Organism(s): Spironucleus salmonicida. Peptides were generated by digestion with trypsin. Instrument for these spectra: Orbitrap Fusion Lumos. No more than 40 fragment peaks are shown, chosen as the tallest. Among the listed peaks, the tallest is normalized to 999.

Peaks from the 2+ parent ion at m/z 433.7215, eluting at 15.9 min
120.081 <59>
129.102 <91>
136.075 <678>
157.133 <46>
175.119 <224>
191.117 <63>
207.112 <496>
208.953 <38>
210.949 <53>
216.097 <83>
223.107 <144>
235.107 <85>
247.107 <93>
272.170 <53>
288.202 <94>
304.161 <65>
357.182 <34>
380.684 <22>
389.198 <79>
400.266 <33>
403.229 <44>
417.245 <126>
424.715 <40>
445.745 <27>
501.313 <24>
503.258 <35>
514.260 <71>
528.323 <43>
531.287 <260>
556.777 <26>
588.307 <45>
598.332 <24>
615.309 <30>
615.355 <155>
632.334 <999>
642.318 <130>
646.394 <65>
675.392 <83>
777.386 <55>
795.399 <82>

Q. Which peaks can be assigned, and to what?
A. 175.119 -> y1 +R; 304.161 -> y2 +E; 417.245 -> y3 +I; 531.287 -> y4 +N; 632.334 -> y5 +T; 795.399 -> y6 +Y; 235.107 -> b2 +AY; 514.260 -> y4-NH3; 615.309 -> y5-NH3; 777.386 -> y6-H2O; 389.198 -> y6-H2O^2; 207.112 -> a2; 424.715 -> prec-H2O^2; 216.097 -> internal TN; 136.075 -> Y immonium

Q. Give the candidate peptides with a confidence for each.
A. AYTNIER
Certainty: near certain, 99%

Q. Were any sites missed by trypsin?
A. None were missed.